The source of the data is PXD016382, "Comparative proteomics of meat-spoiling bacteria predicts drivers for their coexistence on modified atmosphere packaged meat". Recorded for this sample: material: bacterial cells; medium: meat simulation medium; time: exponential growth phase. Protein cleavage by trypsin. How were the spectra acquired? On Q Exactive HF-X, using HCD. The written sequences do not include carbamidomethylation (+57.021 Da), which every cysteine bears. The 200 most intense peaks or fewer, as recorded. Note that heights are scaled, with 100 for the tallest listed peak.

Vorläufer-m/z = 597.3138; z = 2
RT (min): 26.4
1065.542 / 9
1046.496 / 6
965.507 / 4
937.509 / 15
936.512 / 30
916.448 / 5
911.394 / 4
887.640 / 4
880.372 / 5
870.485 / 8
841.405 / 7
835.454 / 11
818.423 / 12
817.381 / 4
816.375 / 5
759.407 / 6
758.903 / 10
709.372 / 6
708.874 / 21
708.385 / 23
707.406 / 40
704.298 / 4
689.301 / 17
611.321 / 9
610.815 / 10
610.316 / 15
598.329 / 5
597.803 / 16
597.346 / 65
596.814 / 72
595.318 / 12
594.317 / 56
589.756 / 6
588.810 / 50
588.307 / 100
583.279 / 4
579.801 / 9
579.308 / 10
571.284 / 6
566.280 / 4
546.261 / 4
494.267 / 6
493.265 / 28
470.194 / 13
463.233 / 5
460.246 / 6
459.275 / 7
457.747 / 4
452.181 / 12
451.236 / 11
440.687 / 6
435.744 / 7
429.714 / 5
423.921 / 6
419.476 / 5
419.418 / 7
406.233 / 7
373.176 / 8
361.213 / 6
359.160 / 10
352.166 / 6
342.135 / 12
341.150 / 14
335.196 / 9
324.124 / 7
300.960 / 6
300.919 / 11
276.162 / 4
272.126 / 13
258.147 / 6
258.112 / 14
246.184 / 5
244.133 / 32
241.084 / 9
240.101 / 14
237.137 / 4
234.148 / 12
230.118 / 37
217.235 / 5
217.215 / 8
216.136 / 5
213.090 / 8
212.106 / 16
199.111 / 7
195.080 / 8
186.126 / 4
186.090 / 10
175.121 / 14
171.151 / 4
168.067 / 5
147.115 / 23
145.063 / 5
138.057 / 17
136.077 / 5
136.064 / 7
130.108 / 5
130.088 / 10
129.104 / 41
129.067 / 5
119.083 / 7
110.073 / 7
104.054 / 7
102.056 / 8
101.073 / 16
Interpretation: QETQLTSATSK 99%
Mods: none; Calculated mass: 1192.5935 Da; Precursor error: +16.3 ppm; Matched intensity: 47%; Bonds covered: 10 of 10; Neutral mass: 1192.613 Da
Peak assignments: 147.115 -> y1, 234.148 -> y2, 335.196 -> y3, 406.233 -> y4, 493.265 -> y5, 594.317 -> y6, 707.406 -> y7, 835.454 -> y8, 936.512 -> y9, 1065.542 -> y10, 258.112 -> b2, 359.160 -> b3, 129.104 -> y1-H2O, 130.088 -> y1-NH3, 216.136 -> y2-H2O, 460.246 -> y9-NH3(2+), 240.101 -> b2-H2O, 241.084 -> b2-NH3, 341.150 -> b3-H2O, 342.135 -> b3-NH3, 470.194 -> b4-NH3, 583.279 -> b5-NH3, 841.405 -> b8-H2O, 101.073 -> a1, 230.118 -> a2, 588.307 -> prec-H2O(2+), 102.056 -> immonium E, 130.108 -> y1-H2O+i, 494.267 -> y5+i, 588.810 -> prec-H2O(2+)+i, 595.318 -> y6+i, 937.509 -> y9+i